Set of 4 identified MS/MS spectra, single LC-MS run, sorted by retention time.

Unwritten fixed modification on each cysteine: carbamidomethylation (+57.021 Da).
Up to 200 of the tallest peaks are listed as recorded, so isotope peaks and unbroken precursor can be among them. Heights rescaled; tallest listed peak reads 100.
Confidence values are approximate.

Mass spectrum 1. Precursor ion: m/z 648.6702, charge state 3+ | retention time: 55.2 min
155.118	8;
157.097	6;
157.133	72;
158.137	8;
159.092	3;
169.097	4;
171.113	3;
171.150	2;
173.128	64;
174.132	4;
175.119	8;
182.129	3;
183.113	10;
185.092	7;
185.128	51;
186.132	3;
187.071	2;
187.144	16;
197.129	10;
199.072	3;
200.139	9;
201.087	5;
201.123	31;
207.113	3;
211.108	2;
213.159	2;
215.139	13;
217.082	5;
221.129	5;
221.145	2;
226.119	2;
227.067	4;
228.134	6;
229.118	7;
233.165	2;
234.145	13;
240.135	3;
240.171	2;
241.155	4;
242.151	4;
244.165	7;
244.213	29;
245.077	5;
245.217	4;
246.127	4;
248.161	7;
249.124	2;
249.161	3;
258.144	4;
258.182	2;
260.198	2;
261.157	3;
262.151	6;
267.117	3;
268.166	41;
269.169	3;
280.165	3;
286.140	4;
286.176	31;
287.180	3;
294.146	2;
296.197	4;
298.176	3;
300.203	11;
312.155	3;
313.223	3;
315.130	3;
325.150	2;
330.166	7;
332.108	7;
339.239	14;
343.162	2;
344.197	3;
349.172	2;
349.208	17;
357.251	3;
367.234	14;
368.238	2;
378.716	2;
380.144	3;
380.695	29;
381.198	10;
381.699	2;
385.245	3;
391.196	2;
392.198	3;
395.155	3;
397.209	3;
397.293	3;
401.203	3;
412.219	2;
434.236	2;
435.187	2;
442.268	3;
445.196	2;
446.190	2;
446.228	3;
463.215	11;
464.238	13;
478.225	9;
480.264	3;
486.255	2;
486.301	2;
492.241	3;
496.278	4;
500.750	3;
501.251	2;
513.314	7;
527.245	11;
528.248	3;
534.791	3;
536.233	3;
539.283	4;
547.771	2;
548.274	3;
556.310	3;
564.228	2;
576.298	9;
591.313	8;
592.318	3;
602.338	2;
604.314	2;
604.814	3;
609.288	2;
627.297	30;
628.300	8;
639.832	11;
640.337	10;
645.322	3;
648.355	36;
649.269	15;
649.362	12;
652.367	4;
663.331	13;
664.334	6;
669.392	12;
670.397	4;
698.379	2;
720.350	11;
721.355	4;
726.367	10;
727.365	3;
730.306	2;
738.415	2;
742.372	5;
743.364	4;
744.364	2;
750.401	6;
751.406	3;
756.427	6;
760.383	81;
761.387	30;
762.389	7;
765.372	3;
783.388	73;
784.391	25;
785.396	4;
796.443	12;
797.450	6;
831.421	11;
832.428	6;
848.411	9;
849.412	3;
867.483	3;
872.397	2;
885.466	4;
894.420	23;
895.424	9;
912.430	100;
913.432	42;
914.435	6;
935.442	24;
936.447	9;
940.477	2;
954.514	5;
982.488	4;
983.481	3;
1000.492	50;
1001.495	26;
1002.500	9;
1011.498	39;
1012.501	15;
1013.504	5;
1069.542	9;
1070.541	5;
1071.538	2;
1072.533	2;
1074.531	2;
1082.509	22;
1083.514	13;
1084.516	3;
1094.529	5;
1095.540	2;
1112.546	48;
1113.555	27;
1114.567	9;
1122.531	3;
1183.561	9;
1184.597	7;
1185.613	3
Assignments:
y2	234.145
internal PSI-H2O	280.165
b3-NH3	296.197
internal PSI	298.176
internal LSE-H2O	312.155
b3	313.223
internal AEN	315.130
internal LSE	330.166
internal SED	332.108
internal IND	343.162
y3	349.172
b7²⁺	378.716
y7²⁺	380.695
y7²⁺+i	381.198
y7²⁺+2i	381.699
internal DLAP	397.209
internal PSIN	412.219
b8-H2O²⁺	434.236
b4	442.268
internal LSED	445.196
y4-NH3	446.190
y4	463.215
y9-NH3²⁺	464.238
b9-NH3²⁺	492.241
b9²⁺	500.750
b9²⁺+i	501.251
internal PSIND	527.245
internal PSIND+i	528.248
b5-NH3	539.283
b5	556.310
y5	576.298
y6-H2O	645.322
b6-NH3	652.367
y6	663.331
y6+i	664.334
b6	669.392
b6+i	670.397
b7-H2O	738.415
y7-H2O	742.372
b7	756.427
y7	760.383
y7+i	761.387
y7+2i	762.389
y8	831.421
y8+i	832.428
b8	885.466
b9-H2O	982.488
b9	1000.492
b9+i	1001.495
b9+2i	1002.500
Best candidate: KIAENLSEDLAPSINDSK
Assignment confidence: probable
Other contenders: n/a
Matched intensity: 23% | Bonds covered: 14 of 17 | Measured neutral mass: 1942.989 Da | Stretches of unproven order: K1-A3, S17-K18
Probably mixed in: ITFSQELSESR (2+, m/z 648.82): y1 175.119, b2 215.139, y2 262.151, y3 391.196, y4 478.225, y5 591.313, y6 720.350, y7 848.411, y8 935.442, y9 1082.509, b10 1122.531, y10 1183.561

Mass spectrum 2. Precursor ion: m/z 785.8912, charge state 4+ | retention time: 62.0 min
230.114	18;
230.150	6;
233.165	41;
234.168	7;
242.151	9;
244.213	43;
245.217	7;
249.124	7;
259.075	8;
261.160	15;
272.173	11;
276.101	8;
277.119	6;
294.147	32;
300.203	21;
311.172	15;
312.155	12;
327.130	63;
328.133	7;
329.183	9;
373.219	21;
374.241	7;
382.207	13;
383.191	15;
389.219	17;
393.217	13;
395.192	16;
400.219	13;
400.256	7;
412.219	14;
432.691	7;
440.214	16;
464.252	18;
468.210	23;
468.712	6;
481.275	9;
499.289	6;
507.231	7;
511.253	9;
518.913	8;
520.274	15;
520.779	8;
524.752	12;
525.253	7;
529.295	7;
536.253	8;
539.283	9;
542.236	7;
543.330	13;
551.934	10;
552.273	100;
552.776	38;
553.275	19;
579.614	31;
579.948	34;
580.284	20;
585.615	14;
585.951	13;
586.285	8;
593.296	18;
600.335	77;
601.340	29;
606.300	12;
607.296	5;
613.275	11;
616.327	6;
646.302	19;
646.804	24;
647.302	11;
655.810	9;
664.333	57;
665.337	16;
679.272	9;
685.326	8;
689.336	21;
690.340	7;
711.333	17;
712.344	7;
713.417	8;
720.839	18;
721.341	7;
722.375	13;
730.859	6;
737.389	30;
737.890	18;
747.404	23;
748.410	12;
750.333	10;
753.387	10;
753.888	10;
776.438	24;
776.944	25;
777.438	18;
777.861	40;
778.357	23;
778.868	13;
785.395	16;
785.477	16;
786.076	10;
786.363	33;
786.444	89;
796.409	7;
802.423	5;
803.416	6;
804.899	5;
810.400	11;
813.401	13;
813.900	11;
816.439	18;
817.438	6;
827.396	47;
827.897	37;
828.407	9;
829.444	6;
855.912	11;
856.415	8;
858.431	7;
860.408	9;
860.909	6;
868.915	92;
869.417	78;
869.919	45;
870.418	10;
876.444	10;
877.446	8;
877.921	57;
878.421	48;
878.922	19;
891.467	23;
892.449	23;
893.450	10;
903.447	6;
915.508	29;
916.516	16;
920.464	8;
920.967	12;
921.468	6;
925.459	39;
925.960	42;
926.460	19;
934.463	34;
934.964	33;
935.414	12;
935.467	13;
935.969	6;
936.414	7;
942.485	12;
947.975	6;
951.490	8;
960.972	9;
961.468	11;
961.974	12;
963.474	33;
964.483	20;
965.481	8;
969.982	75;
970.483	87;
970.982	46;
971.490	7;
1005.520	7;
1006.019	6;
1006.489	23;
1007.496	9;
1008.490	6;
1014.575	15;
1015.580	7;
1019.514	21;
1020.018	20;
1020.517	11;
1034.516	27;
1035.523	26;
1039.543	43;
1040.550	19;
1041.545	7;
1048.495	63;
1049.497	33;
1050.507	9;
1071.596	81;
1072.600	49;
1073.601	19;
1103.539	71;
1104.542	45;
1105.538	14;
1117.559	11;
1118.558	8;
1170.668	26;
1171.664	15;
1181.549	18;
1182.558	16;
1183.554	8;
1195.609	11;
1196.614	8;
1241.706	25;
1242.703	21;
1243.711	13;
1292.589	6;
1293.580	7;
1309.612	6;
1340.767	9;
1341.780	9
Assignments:
y2-CH4SO	230.150
a2	249.124
b2	277.119
y2	294.147
internal VPN	311.172
internal PND	327.130
internal PND+i	328.133
internal AVPN	382.207
y3	393.217
y4-CH4SO	400.256
b8²⁺	432.691
internal PNDI	440.214
y4	464.252
b9²⁺	468.210
b9²⁺+i	468.712
internal PSHAN	507.231
internal PNDIA	511.253
b15³⁺	518.913
y10-CH4SO²⁺	520.274
y10-CH4SO²⁺+i	520.779
b10²⁺	524.752
b10²⁺+i	525.253
y5-CH4SO	529.295
b5	542.236
b16³⁺	551.934
y10²⁺	552.273
y10²⁺+i	552.776
y10²⁺+2i	553.275
b17³⁺	585.615
b17³⁺+i	585.951
b17³⁺+2i	586.285
y5	593.296
y6-CH4SO	600.335
y6-CH4SO+i	601.340
internal PSHANV	606.300
b6	613.275
y6	664.333
y6+i	665.337
b13²⁺	685.326
y7-CH4SO	713.417
b14²⁺	720.839
b14²⁺+i	721.341
b7	750.333
b15²⁺	777.861
b15²⁺+i	778.357
b16²⁺	827.396
b16²⁺+i	827.897
b17-H2O²⁺	868.915
b17-H2O²⁺+i	869.417
b17-H2O²⁺+2i	869.919
b17-H2O²⁺+3i	870.418
b17²⁺	877.921
b17²⁺+i	878.421
b17²⁺+2i	878.922
y8	892.449
y8+i	893.450
b18-H2O²⁺	925.459
b18-H2O²⁺+i	925.960
b18-H2O²⁺+2i	926.460
b18²⁺	934.463
b18²⁺+i	934.964
b9	935.414
b18²⁺+2i	935.467
b18²⁺+3i	935.969
b9+i	936.414
y9-CH4SO	942.485
b19-H2O²⁺	960.972
b19-H2O²⁺+i	961.468
b19-H2O²⁺+2i	961.974
b19²⁺	969.982
b19²⁺+i	970.483
b19²⁺+2i	970.982
b19²⁺+3i	971.490
y9	1006.489
y9+i	1007.496
b20²⁺	1019.514
b20²⁺+i	1020.018
b20²⁺+2i	1020.517
y10-CH4SO	1039.543
y10-CH4SO+i	1040.550
y10-CH4SO+2i	1041.545
b10	1048.495
b10+i	1049.497
b10+2i	1050.507
y10	1103.539
y10+i	1104.542
y10+2i	1105.538
Best candidate: FEAGHAHNAIPSHANVTIAVPNDIAEAVM[+15.9949]K
Assignment confidence: probable
Other contenders: n/a
Matched intensity: 56% | Bonds covered: 22 of 29 | Measured neutral mass: 3139.536 Da | Stretches of unproven order: F1-E2, A3-H5, P11-H13, D23-I24, M29-K30

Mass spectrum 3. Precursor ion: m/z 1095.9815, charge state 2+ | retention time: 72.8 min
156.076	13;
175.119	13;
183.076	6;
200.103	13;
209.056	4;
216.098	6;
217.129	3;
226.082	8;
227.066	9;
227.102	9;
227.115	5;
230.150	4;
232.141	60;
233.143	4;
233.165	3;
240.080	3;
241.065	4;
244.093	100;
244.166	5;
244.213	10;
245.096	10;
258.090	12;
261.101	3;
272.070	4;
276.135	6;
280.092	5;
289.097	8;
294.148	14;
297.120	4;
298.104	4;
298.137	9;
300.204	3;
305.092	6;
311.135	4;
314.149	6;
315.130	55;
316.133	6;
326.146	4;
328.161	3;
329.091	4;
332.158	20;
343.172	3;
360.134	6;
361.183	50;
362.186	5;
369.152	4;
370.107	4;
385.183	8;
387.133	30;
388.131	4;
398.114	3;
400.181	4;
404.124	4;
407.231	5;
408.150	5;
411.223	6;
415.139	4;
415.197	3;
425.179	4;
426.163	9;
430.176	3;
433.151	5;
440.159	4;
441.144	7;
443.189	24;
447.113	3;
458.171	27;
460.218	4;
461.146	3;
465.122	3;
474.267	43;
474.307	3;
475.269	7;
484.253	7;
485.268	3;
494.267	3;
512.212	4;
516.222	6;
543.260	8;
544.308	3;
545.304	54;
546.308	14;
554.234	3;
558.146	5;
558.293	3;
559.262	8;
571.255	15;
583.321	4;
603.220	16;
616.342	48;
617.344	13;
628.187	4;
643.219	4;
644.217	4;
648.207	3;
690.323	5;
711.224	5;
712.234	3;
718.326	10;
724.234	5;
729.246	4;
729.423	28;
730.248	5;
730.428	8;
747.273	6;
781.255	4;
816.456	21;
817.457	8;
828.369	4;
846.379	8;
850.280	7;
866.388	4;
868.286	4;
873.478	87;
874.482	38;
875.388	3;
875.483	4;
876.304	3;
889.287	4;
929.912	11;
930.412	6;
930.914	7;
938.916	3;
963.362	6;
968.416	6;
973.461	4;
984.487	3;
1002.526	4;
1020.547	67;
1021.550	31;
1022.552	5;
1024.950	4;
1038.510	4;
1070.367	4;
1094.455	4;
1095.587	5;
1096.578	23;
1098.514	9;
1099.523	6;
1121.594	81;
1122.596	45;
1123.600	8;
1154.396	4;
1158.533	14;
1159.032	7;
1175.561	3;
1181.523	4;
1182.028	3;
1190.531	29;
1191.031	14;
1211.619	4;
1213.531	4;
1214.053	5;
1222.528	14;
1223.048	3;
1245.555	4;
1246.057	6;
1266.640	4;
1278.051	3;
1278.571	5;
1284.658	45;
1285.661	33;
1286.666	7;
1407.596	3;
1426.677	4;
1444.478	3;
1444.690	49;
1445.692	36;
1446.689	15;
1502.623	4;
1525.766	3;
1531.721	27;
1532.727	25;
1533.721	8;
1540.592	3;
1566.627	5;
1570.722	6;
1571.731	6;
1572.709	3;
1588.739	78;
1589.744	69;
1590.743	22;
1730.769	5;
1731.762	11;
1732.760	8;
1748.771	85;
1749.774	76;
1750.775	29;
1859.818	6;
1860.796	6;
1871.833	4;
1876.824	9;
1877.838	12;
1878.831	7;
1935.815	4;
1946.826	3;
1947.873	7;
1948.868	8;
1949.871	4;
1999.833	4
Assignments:
y1	175.119
internal QA	200.103
a2	216.098
b2-H2O	226.082
b2-NH3	227.066
y2	232.141
y2+i	233.143
b2	244.093
b2+i	245.096
internal QC-CO	261.101
internal QC	289.097
b3-H2O	297.120
b3-NH3	298.104
internal CGS	305.092
b3	315.130
b3+i	316.133
internal QAQ	328.161
y3-H2O	343.172
internal AQC	360.134
y3	361.183
y3+i	362.186
a4	415.197
b4-H2O	425.179
b4-NH3	426.163
internal QCGS	433.151
b4	443.189
internal CGSC	465.122
y4	474.267
y4+i	475.269
y5	545.304
y5+i	546.308
b5	603.220
y6	616.342
y6+i	617.344
b6-NH3	643.219
y7	729.423
b7-NH3	730.248
y7+i	730.428
b7	747.273
y8	816.456
y8+i	817.457
y9	873.478
y9+i	874.482
y9+2i	875.483
b8-H2O	889.287
y17-H2O²⁺	929.912
y17-H2O²⁺+i	930.412
y17-H2O²⁺+2i	930.914
y17²⁺	938.916
y10	1020.547
y10+i	1021.550
y10+2i	1022.552
b9	1070.367
y11	1121.594
y11+i	1122.596
y11+2i	1123.600
b10-NH3	1154.396
y12-H2O	1266.640
y12	1284.658
y12+i	1285.661
y12+2i	1286.666
y13-H2O	1426.677
y13	1444.690
y13+i	1445.692
y13+2i	1446.689
y14	1531.721
y14+i	1532.727
y14+2i	1533.721
y15-H2O	1570.722
y15-H2O+i	1571.731
y15	1588.739
y15+i	1589.744
y15+2i	1590.743
y16-H2O	1730.769
y16	1748.771
y16+i	1749.774
y16+2i	1750.775
y17-NH3	1859.818
y17	1876.824
y17+i	1877.838
y17+2i	1878.831
y18	1947.873
y18+i	1948.868
y18+2i	1949.871
b19-NH3	1999.833
Best candidate: DQAQCGSCYTFGSLAALEGR
Assignment confidence: secure
Other contenders: n/a
Matched intensity: 72% | Bonds covered: 18 of 19 | Measured neutral mass: 2189.948 Da | Stretches of unproven order: D1-Q2

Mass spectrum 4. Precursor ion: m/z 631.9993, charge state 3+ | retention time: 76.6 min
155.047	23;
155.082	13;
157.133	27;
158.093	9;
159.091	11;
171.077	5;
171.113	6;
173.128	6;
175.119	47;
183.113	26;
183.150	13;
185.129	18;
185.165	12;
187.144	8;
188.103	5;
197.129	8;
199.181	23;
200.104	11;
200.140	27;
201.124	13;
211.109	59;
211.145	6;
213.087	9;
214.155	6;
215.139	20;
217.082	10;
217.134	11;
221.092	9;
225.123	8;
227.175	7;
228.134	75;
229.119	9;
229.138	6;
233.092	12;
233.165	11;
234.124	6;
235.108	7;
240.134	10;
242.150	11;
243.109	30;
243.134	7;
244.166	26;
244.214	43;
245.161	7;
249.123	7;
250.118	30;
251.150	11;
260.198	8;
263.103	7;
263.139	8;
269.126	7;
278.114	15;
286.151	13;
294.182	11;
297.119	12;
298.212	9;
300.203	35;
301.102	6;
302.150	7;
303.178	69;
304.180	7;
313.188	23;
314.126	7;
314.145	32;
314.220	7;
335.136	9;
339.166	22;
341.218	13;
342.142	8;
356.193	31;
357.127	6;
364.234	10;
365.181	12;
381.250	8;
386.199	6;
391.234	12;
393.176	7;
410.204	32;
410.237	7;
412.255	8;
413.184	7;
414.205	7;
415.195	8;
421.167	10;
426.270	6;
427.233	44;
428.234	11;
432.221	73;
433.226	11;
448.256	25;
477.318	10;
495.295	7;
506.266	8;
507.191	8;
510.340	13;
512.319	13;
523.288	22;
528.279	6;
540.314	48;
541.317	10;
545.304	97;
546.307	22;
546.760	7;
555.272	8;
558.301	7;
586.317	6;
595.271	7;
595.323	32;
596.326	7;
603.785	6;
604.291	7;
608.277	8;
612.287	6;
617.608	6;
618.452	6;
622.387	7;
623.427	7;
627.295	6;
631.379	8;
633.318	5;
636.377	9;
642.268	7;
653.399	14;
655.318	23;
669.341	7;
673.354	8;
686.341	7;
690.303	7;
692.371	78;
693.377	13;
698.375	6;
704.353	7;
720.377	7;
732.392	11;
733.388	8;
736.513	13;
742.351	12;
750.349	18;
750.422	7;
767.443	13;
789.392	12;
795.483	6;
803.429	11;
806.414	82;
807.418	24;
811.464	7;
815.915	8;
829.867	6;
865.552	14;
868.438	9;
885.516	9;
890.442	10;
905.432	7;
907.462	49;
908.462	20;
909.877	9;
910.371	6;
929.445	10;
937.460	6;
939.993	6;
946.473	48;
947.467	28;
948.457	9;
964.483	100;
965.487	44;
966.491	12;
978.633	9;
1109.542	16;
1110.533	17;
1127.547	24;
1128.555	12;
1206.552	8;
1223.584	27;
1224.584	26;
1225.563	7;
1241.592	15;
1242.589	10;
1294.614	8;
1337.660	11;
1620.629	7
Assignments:
internal AL-CO	157.133
y1-NH3	158.093
y1	175.119
internal AL	185.129
internal LI-CO	199.181
internal QA	200.104
a2	200.140
b2-NH3	211.109
internal LE-CO	215.139
internal YG	221.092
internal LE-H2O	225.123
internal LI	227.175
b2	228.134
b2+i	229.138
internal NQ	243.109
internal LE	243.134
internal NY-CO	250.118
internal NY	278.114
y2-NH3	286.151
internal ALI	298.212
y2	303.178
y2+i	304.180
internal QAL	313.188
internal NQA	314.145
internal NYG	335.136
b3-NH3	339.166
internal LIN	341.218
b3	356.193
b4-NH3	410.204
internal ALIN	412.255
y3-H2O	414.205
y3-NH3	415.195
internal QALI	426.270
b4	427.233
b4+i	428.234
y3	432.221
y3+i	433.226
a5	512.319
b5-NH3	523.288
y4-NH3	528.279
b5	540.314
b5+i	541.317
y4	545.304
y4+i	546.307
y9-H2O²⁺	555.272
b6-NH3	636.377
b6	653.399
y5	692.371
y5+i	693.377
b7-NH3	750.422
b7	767.443
y6-NH3	789.392
y6	806.414
y6+i	807.418
y7-NH3	890.442
y7	907.462
y7+i	908.462
y8-H2O	946.473
y8	964.483
y8+i	965.487
y8+2i	966.491
y9-H2O	1109.542
y9	1127.547
y9+i	1128.555
y10-H2O	1223.584
y10-H2O+i	1224.584
y10	1241.592
y10+i	1242.589
y11-NH3	1337.660
Best candidate: LNQALINYGTNFLEQR
Assignment confidence: secure
Other contenders: n/a
Matched intensity: 61% | Bonds covered: 14 of 15 | Measured neutral mass: 1892.976 Da | Stretches of unproven order: L1-N2

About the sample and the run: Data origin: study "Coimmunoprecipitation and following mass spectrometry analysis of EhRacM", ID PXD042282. Sample organism: Entamoeba histolytica HM-1:IMSS. Sample details: strain: HM-1:IMSS; material: trophozoites; genotype: HA-EhRacM overexpression; treatment: DSP crosslinking; medium: BIS medium; extract: anti-HA co-immunoprecipitation eluate. The protein sample was treated with trypsin for digestion. The instrument used was Orbitrap Fusion Lumos.